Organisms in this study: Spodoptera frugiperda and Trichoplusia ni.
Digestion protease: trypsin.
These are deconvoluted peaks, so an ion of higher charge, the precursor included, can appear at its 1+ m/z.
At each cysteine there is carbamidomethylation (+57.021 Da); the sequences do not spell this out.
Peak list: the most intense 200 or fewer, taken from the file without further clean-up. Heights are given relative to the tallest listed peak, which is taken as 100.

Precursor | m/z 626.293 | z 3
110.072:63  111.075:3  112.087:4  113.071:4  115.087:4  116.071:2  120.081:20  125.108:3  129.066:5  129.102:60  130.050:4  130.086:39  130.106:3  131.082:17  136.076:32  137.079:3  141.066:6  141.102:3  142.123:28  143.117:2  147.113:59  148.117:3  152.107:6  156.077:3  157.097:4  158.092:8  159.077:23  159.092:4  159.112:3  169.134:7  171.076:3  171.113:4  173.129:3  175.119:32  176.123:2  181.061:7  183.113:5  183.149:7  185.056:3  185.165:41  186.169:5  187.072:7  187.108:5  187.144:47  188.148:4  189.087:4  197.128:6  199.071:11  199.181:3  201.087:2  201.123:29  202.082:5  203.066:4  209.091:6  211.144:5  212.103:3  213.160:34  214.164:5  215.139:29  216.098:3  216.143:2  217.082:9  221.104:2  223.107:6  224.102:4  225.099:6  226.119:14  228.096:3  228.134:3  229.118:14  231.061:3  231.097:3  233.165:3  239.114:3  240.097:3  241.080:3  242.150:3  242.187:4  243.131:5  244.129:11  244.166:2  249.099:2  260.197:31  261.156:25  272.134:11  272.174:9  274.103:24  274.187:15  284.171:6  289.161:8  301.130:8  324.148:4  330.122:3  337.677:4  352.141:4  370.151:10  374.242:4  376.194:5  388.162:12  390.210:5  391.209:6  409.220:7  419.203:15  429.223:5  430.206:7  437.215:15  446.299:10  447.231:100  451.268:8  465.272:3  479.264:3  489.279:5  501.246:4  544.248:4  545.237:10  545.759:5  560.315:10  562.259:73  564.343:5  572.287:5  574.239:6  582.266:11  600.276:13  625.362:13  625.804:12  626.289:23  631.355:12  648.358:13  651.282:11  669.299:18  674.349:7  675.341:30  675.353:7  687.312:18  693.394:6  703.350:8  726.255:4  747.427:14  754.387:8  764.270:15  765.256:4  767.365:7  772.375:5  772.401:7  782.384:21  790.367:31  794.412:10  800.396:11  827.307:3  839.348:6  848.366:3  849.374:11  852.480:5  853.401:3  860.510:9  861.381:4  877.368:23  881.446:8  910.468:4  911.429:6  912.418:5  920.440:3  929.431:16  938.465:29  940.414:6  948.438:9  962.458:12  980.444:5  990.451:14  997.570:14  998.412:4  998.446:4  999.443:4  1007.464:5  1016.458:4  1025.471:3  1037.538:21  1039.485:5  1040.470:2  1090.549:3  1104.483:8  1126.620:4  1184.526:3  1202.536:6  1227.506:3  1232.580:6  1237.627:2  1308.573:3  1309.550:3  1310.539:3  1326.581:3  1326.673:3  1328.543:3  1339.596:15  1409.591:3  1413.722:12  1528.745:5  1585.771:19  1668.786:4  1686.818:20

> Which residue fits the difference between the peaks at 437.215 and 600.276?
The peaks are 163.061 apart, matching tyrosine (Y) with residue mass 163.063.

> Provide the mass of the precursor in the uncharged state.
Result 1875.857 Da; calc: (m/z − 1.00728) × 3.

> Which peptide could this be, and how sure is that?
EGIHYSIESADLDGTNR
How sure: 0.99

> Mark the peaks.
447.231 y4, 562.259 y5, 110.072 imm H, 175.119 y1, 136.076 imm Y, 790.367 y7, 675.341 y6, 274.103 int(SAD), 159.077 a2, 782.384 b7-H2O, 669.299 b6-H2O, 687.312 b6, 929.431 b8, 419.203 b4-H2O, 437.215 b4, 600.276 b5, 388.162 int(HYS), 582.266 b5-H2O, 800.396 b7, 272.134 y2-NH3, 370.151 int(HYS-H2O), 545.237 y5-NH3, 948.438 y9, 158.092 y1-NH3, 289.161 y2, 772.401 a7, 187.072 b2, 409.220 a4, 430.206 y4-NH3, 1202.536 b11, 911.429 b8-H2O, 572.287 a5, 429.223 y4-H2O, 390.210 y3, 501.246 int(IHYS), 1016.458 b9, 112.087 imm R-NH3, 111.075 imm H isotope, 1184.526 b11-H2O, 137.079 imm Y isotope, 176.123 y1 isotope

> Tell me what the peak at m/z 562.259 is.
The peak at m/z 562.259 is the ion y5, which here means the last 5 residues (DGTNR), charge 1+.

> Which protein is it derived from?
Protein cueball (LOC118272429, A0A9R0EMF4, Spodoptera frugiperda), residues 209 to 225; it is shared, with other genes numbering 1.